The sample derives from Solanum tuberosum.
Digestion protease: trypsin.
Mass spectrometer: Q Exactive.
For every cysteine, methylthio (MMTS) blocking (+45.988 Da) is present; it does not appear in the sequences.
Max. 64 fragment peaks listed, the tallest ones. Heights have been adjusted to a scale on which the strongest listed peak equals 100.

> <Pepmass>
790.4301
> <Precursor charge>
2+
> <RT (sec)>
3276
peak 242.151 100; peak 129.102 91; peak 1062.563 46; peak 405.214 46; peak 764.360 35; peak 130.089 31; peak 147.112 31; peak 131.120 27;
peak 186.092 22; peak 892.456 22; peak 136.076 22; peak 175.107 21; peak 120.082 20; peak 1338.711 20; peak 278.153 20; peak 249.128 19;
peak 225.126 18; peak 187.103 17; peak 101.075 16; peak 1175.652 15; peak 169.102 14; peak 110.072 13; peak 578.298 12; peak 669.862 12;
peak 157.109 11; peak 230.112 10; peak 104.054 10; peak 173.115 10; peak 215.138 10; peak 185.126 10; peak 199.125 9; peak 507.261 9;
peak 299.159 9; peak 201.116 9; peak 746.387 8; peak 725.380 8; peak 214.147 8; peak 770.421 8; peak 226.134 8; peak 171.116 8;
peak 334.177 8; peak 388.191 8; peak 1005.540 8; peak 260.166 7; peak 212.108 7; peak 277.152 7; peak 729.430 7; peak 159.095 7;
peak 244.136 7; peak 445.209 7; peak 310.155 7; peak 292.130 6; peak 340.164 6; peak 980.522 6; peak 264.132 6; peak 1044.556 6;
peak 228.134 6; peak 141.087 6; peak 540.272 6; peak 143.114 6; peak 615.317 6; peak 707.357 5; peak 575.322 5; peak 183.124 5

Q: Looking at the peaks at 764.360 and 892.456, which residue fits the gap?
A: The observed gap, 128.096, agrees with the residue mass of lysine (K), 128.095.

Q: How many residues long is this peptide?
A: It contains 14 residues.

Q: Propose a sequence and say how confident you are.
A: IQYIGLKGEATQMK (prob. 99%)

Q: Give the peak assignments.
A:
147.112 y1
278.153 y2
507.261 y4
578.298 y5
764.360 y7
892.456 y8
1005.540 y9
1062.563 y10
1175.652 y11
1338.711 y12
669.862 y12(2+)
242.151 b2
405.214 b3
575.322 b5
129.102 y1-H2O
130.089 y1-NH3
1044.556 y10-H2O
725.380 y13-NH3(2+)
225.126 b2-NH3
388.191 b3-NH3
230.112 internal TQ
292.130 internal QY
334.177 internal YIG
104.054 M immonium
136.076 Y immonium

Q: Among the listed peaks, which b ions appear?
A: b2, b3 and b5.